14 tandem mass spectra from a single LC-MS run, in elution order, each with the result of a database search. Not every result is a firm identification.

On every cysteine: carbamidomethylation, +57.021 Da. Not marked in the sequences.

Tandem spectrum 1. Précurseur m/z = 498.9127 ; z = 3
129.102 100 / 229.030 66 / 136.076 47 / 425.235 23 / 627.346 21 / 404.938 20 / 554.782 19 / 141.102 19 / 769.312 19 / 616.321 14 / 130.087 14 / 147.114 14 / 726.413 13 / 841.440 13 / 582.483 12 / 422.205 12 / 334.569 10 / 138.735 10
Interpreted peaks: [(147.114, "y1"), (627.346, "y5"), (726.413, "y6"), (841.440, "y7"), (769.312, "b6"), (129.102, "y1-H2O"), (130.087, "y1-NH3"), (136.076, "Y immonium")]
Suggested sequence: KM(ox)TNYDVEHTIK 90%
Cleavages seen: 4 of 11 | From protein: Annexin A6 (ANXA6, P08133) | Location: 568-579 | Order not shown by the fragments: K1-Y5, E8-I11

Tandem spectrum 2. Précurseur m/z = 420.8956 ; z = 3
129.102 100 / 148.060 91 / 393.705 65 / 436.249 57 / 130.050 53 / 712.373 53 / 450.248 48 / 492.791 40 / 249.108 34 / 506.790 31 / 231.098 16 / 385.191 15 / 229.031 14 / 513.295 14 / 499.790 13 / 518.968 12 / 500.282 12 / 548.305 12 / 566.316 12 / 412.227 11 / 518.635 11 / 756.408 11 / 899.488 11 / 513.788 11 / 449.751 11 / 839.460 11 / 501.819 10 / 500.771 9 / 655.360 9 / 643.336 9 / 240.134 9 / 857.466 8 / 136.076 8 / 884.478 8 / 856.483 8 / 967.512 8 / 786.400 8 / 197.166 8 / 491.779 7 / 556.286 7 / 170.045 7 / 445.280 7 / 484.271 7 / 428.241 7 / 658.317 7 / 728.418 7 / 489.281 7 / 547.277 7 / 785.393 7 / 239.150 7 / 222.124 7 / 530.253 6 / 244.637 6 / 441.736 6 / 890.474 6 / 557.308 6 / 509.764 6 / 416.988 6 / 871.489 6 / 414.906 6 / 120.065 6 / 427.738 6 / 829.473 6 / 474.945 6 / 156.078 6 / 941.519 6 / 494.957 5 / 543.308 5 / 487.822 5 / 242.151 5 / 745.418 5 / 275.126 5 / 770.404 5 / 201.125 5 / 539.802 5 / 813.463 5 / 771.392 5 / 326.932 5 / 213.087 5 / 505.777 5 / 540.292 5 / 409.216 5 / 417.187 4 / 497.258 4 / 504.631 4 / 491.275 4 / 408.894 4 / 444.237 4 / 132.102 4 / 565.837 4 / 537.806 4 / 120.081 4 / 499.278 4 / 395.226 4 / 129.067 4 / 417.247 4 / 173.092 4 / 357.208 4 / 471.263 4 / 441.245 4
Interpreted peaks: [(148.060, "y1"), (249.108, "y2"), (745.418, "y6"), (417.187, "b3"), (786.400, "b6"), (393.705, "b6++"), (899.488, "b7"), (450.248, "b7++"), (506.790, "b8++"), (557.308, "b9++"), (130.050, "y1-H2O"), (231.098, "y2-H2O"), (239.150, "b2-H2O"), (240.134, "b2-NH3"), (120.081, "b2-H2O++"), (385.191, "b6-NH3++"), (441.245, "b7-H2O++"), (441.736, "b7-NH3++"), (548.305, "b9-H2O++"), (871.489, "a7"), (530.253, "int. CVNR")]
Suggested sequence: KQCVNRIITE 99%
Cleavages seen: 6 of 9 | From protein: Succinyl-CoA:3-ketoacid coenzyme A transferase 1, mitochondrial (OXCT1, P55809) | Location: 463-472 | Order not shown by the fragments: K1-C3, N5-R6

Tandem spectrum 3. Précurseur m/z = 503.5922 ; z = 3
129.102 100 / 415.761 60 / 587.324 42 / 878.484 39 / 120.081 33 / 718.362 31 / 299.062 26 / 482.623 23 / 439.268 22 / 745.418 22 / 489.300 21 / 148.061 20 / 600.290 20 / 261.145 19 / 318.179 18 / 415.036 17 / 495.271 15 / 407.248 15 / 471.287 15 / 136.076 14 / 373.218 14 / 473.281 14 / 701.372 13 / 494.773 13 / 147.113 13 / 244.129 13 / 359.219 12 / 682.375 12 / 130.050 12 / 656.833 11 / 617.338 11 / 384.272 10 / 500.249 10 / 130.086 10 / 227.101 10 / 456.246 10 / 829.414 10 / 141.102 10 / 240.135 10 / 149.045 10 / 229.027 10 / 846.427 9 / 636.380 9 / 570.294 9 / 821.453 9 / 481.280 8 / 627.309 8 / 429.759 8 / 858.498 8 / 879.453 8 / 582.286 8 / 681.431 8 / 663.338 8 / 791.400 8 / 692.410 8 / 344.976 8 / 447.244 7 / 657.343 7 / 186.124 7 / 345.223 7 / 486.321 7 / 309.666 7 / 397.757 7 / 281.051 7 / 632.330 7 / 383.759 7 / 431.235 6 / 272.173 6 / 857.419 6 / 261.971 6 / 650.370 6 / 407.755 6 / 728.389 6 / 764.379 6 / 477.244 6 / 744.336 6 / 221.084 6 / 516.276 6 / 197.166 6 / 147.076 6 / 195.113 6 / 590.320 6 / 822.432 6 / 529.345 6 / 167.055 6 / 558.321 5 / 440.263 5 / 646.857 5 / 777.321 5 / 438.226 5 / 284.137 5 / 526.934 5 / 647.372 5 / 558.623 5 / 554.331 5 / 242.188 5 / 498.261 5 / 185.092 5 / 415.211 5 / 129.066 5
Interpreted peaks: [(345.223, "y3"), (473.281, "y4"), (587.324, "y5"), (718.362, "y6"), (846.427, "y7"), (129.102, "b2++"), (516.276, "b5"), (663.338, "b6"), (791.400, "b7"), (570.294, "y5-NH3"), (498.261, "b5-H2O"), (120.081, "F immonium")]
Suggested sequence: KKDSGFQMNQLRG 99%
Cleavages seen: 7 of 12 | From protein: Serotransferrin (TF, P02787) | Location: 121-133 | Order not shown by the fragments: D3-G5, L11-G13

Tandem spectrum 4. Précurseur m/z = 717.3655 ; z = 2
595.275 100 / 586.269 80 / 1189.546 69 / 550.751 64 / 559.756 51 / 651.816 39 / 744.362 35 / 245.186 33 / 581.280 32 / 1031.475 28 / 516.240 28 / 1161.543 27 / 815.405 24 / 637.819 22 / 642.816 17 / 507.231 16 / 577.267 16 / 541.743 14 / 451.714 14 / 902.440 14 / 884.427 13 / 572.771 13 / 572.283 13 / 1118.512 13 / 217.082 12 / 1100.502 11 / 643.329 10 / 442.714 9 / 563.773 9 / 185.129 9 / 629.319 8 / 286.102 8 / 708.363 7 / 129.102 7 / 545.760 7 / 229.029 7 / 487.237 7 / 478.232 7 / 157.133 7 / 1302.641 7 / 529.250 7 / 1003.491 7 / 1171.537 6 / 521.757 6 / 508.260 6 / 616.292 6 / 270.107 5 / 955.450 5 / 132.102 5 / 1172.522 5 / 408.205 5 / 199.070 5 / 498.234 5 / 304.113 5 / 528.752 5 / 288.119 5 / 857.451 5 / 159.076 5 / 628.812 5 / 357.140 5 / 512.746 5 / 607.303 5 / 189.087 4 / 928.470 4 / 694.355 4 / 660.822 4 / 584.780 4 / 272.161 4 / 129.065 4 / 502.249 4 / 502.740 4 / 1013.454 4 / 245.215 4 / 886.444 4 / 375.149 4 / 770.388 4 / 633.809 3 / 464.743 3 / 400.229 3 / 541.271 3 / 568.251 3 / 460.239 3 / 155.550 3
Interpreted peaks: [(132.102, "y1"), (245.186, "y2"), (400.229, "b3"), (744.362, "b7"), (815.405, "b8"), (408.205, "b8++"), (902.440, "b9"), (451.714, "b9++"), (1031.475, "b10"), (516.240, "b10++"), (1118.512, "b11"), (559.756, "b11++"), (1189.546, "b12"), (595.275, "b12++"), (1302.641, "b13"), (651.816, "b13++"), (884.427, "b9-H2O"), (442.714, "b9-H2O++"), (1013.454, "b10-H2O"), (507.231, "b10-H2O++"), (1100.502, "b11-H2O"), (550.751, "b11-H2O++"), (1171.537, "b12-H2O"), (1172.522, "b12-NH3"), (586.269, "b12-H2O++"), (642.816, "b13-H2O++"), (1161.543, "a12"), (708.363, "precursor-H2O++"), (129.065, "int. AG"), (157.133, "int. AL-CO"), (159.076, "int. AS"), (185.129, "int. AL"), (189.087, "int. DT-CO"), (199.070, "int. DT-H2O"), (217.082, "int. DT"), (270.107, "int. DTA-H2O"), (272.161, "int. SAL"), (286.102, "int. SES-H2O"), (288.119, "int. DTA"), (304.113, "int. SES"), (375.149, "int. ASES")]
Suggested sequence: KRDTAGDASESALL 99%
Cleavages seen: 8 of 13 | From protein: Sodium/potassium-transporting ATPase subunit alpha-2 (ATP1A2, P50993) | Location: 442-455 | Order not shown by the fragments: K1-D3, T4-D7

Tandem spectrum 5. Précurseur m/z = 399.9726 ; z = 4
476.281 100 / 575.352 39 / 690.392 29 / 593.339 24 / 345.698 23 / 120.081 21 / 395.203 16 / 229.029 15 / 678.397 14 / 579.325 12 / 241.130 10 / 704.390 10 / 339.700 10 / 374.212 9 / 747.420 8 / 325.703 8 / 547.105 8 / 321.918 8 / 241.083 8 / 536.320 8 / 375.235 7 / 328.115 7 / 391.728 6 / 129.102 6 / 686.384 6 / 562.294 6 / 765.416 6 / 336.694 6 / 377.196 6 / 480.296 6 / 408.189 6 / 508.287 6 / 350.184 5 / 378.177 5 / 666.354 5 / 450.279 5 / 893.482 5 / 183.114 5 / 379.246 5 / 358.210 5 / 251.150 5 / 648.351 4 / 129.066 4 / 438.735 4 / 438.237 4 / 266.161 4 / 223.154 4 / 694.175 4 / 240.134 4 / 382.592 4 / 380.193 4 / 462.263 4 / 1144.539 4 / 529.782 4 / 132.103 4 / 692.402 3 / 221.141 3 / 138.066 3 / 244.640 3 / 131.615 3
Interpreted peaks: [(132.103, "y1"), (375.235, "y3"), (476.281, "y4"), (575.352, "y5"), (704.390, "y6"), (666.354, "y12++"), (266.161, "b2"), (379.246, "b3"), (450.279, "b4"), (579.325, "b5"), (678.397, "b6"), (339.700, "b6++"), (765.416, "b7"), (893.482, "b8"), (358.210, "y3-NH3"), (686.384, "y6-H2O"), (562.294, "b5-NH3"), (747.420, "b7-H2O"), (374.212, "b7-H2O++"), (438.237, "b8-H2O++"), (438.735, "b8-NH3++"), (223.154, "int. HI-CO"), (251.150, "int. HI")]
Suggested sequence: KHIAEVSQEVTRSL 99%
Cleavages seen: 11 of 13 | From protein: Syntaxin-binding protein 1 (STXBP1, P61764) | Location: 294-307 | Order not shown by the fragments: K1-H2, R12-S13

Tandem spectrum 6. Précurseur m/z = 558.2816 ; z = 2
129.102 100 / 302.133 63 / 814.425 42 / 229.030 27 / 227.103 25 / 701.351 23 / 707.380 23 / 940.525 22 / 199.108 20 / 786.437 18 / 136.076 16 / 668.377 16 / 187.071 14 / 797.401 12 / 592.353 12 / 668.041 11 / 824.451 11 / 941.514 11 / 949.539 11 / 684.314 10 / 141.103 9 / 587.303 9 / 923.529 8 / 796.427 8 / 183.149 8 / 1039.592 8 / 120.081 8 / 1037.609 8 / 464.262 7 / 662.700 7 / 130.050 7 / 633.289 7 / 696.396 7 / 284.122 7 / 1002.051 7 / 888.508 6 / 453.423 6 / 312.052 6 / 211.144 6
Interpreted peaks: [(302.133, "y3"), (587.303, "b5"), (701.351, "b6"), (814.425, "b7"), (187.071, "y2-H2O"), (284.122, "y3-H2O"), (199.108, "b2-NH3"), (684.314, "b6-NH3"), (796.427, "b7-H2O"), (797.401, "b7-NH3"), (786.437, "a7")]
Suggested sequence: KSEELNLPEG 90%
Cleavages seen: 3 of 9 | From protein: Unconventional myosin-XVIIIa (MYO18A, Q92614) | Location: 367-376 | Order not shown by the fragments: K1-L5, P8-G10

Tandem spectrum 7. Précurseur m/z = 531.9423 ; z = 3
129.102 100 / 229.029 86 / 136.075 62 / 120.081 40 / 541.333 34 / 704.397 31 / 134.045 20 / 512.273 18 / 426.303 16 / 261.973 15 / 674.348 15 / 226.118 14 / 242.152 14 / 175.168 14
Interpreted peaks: [(134.045, "y1"), (426.303, "b4"), (541.333, "b5"), (704.397, "b6"), (674.348, "b12++"), (136.075, "Y immonium")]
Suggested sequence: KALIDYENSNKALD 90%
Cleavages seen: 5 of 13 | From protein: Sorting nexin-5 (SNX5, Q9Y5X3) | Location: 314-327 | Order not shown by the fragments: K1-I4, E7-A12

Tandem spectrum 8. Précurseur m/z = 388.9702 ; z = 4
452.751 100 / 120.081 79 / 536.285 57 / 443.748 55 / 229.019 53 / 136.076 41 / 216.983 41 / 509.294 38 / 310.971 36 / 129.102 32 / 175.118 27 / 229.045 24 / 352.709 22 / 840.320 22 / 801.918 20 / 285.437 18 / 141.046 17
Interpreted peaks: [(175.118, "y1"), (352.709, "y5++"), (452.751, "y7++"), (509.294, "y8++"), (536.285, "b4"), (443.748, "y7-H2O++"), (120.081, "F immonium"), (136.076, "Y immonium")]
Suggested sequence: KPYFLEAYRPIR 90%
Cleavages seen: 4 of 11 | From protein: Transitional endoplasmic reticulum ATPase (VCP, P55072) | Location: 136-147 | Order not shown by the fragments: K1-F4, E6-A7, Y8-I11

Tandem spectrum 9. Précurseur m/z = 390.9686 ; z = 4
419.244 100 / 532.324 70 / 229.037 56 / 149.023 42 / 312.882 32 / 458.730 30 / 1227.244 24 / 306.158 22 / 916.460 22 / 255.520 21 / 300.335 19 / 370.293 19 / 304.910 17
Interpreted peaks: [(419.244, "y3"), (532.324, "y4"), (916.460, "b8"), (458.730, "b8++"), (306.158, "b8+++")]
Suggested sequence: KNRETASELLMRL 90%
Cleavages seen: 3 of 12 | From protein: Spectrin beta chain, non-erythrocytic 1 (SPTBN1, Q01082) | Location: 1259-1271 | Order not shown by the fragments: K1-E8, M11-L13

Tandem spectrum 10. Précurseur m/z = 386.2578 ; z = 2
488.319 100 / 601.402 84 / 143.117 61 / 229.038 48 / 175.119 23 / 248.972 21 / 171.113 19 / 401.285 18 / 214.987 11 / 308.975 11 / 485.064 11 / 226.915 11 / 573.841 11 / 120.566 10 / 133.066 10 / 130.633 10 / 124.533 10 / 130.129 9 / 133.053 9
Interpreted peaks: [(175.119, "y1"), (401.285, "y3"), (488.319, "y4"), (601.402, "y5"), (171.113, "b2"), (143.117, "a2")]
Suggested sequence: GLLSILR 98%
Cleavages seen: 4 of 6 | Order not shown by the fragments: G1-L2

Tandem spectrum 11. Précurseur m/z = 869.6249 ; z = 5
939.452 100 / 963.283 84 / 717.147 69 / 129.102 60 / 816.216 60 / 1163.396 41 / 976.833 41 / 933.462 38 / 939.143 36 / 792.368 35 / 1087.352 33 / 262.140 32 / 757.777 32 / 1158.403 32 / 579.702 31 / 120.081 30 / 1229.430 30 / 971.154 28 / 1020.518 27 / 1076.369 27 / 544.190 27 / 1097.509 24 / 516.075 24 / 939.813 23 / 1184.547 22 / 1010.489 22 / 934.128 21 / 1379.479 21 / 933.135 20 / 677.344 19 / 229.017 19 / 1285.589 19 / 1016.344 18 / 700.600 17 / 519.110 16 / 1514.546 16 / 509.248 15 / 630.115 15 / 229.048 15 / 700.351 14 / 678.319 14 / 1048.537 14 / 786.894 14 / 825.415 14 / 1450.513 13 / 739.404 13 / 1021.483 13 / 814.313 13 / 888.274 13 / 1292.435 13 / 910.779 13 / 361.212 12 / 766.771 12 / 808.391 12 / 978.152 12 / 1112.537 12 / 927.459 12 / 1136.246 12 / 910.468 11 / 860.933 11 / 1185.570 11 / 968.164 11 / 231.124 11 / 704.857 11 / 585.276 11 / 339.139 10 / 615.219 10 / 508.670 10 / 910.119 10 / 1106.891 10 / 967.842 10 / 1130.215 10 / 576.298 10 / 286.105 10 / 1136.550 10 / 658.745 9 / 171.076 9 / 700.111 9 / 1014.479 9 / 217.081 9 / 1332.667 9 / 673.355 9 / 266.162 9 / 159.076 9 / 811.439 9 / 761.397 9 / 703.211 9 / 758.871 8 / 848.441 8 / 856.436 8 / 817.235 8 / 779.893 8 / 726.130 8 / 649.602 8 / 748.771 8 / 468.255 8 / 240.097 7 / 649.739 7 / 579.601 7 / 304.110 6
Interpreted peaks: [(262.140, "y2"), (361.212, "y3"), (576.298, "y5"), (677.344, "y6"), (792.368, "y7"), (939.452, "y8"), (1010.489, "y9"), (1097.509, "y10"), (1184.547, "y11"), (1285.589, "y12"), (266.162, "b2"), (468.255, "b8++"), (910.119, "b24+++"), (939.143, "b25+++"), (976.833, "b26+++"), (1020.518, "b27+++"), (120.081, "F immonium")]
Suggested sequence: KHQLLEADISAHEDRLKDLNSQADSLMTSSAFDTSQVKD 90%
Cleavages seen: 15 of 38 | From protein: Spectrin alpha chain, non-erythrocytic 1 (SPTAN1, Q13813) | Location: 1699-1737 | Order not shown by the fragments: K1-H2, Q3-D8, I9-D24, S35-Q36, K38-D39

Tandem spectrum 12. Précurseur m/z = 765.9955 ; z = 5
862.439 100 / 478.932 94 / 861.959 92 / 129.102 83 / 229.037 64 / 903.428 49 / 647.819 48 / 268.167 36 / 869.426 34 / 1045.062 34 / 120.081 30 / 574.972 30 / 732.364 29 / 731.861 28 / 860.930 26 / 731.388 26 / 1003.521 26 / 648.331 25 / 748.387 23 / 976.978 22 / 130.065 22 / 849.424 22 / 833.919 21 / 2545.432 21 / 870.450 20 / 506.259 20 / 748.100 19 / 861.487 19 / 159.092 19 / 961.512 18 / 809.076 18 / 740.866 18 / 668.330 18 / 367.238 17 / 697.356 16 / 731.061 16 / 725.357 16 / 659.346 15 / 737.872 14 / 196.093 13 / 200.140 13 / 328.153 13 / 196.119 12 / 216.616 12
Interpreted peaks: [(506.259, "y4"), (1003.521, "y9"), (861.959, "y16++"), (574.972, "y16+++"), (1045.062, "y20++"), (647.819, "b12++"), (697.356, "b13++"), (740.866, "b14++"), (833.919, "b15++"), (869.426, "b16++"), (731.861, "b14-H2O++"), (732.364, "b14-NH3++"), (860.930, "b16-NH3++"), (268.167, "int. PAV"), (159.092, "W immonium")]
Suggested sequence: KINNAHTIGCNAVSWAPAVVPGSLIDHPSGQKPNYI 60%; or other 40%

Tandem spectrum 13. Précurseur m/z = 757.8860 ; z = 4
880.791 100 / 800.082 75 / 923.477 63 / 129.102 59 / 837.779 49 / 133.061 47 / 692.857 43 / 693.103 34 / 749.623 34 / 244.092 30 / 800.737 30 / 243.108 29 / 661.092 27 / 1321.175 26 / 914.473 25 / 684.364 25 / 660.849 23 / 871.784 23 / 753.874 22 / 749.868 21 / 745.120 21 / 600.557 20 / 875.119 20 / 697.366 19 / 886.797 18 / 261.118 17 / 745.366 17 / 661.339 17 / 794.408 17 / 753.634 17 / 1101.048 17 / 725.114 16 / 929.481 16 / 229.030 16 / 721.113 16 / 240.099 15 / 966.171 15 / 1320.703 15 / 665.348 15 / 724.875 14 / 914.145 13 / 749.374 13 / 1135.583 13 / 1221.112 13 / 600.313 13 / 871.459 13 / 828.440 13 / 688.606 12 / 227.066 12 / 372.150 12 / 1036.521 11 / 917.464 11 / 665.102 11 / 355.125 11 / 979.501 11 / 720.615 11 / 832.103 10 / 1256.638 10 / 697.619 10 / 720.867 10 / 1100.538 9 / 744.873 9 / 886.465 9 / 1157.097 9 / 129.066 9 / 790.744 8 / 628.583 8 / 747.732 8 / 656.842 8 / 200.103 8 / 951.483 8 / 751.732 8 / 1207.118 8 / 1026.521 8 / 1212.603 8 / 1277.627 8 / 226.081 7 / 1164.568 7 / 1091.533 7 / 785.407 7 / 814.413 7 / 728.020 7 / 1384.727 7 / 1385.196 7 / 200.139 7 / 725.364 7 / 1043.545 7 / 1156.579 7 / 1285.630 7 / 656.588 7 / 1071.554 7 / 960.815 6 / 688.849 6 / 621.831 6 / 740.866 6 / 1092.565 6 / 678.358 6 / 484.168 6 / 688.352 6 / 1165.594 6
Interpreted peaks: [(133.061, "y1"), (261.118, "y2"), (200.139, "b2"), (684.364, "b6"), (1026.521, "b9"), (665.348, "b11++"), (678.358, "b17+++"), (800.082, "b20+++"), (837.779, "b21+++"), (1320.703, "b22++"), (880.791, "b22+++"), (1384.727, "b23++"), (923.477, "b23+++"), (966.171, "b24+++"), (243.108, "y2-H2O"), (244.092, "y2-NH3"), (372.150, "y3-NH3"), (688.849, "y11-H2O++"), (1164.568, "y19-NH3++"), (1285.630, "y21-H2O++"), (1165.594, "b10-NH3"), (656.842, "b11-NH3++"), (753.634, "precursor-NH3++++")]
Suggested sequence: KAQLQDLNDRFASFIERVHELEQQN 90%
Cleavages seen: 10 of 24 | From protein: Neurofilament light polypeptide (NEFL, P07196) | Location: 91-115 | Order not shown by the fragments: K1-A2, Q3-D6, L7-D9, R10-F11, A12-R17, V18-E20

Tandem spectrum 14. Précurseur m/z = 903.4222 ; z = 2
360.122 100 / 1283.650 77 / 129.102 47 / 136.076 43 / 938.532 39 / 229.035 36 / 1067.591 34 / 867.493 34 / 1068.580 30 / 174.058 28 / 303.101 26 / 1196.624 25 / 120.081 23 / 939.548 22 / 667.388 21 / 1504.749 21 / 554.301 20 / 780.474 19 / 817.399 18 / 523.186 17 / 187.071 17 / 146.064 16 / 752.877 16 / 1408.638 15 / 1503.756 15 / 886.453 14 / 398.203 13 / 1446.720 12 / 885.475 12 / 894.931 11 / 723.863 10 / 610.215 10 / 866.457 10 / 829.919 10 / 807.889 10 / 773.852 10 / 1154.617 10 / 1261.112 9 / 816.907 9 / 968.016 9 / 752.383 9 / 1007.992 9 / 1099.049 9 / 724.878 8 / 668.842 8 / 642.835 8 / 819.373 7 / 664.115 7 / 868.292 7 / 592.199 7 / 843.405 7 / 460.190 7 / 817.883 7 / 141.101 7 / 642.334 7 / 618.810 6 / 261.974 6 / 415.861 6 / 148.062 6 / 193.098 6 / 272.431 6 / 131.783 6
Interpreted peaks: [(148.062, "y1"), (398.203, "y3"), (554.301, "y4"), (667.388, "y5"), (780.474, "y6"), (867.493, "y7"), (938.532, "y8"), (1067.591, "y9"), (1196.624, "y10"), (1283.650, "y11"), (642.334, "y11++"), (1446.720, "y12"), (723.863, "y12++"), (1503.756, "y13"), (752.383, "y13++"), (816.907, "y14++"), (174.058, "b1"), (303.101, "b2"), (360.122, "b3"), (523.186, "b4"), (610.215, "b5"), (868.292, "b7"), (1408.638, "b12"), (807.889, "y14-H2O++"), (592.199, "b5-H2O"), (146.064, "a1"), (187.071, "int. EG"), (136.076, "Y immonium"), (642.835, "y11++ 13C"), (1504.749, "y13 13C")]
Suggested sequence: (ac)-MEGYSEEASLLRHLE 99%
Cleavages seen: 13 of 14 | From protein: Synaptopodin (SYNPO, Q8N3V7) | Location: 245-259 | Order not shown by the fragments: H13-L14

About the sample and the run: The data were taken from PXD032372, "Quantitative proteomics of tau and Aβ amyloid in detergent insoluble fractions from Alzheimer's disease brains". The biological source of the sample is Homo sapiens. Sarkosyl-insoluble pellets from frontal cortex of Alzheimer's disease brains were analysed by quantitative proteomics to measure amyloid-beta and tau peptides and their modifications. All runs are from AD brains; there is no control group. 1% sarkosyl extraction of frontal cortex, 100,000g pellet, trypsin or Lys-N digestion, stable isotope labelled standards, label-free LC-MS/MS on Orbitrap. The sample: material: frontal cortex; clinical group: Alzheimer's disease. Peptides were produced with Lys-N as the protease. The mass spectrometer used was Orbitrap Eclipse, with HCD as the fragmentation method.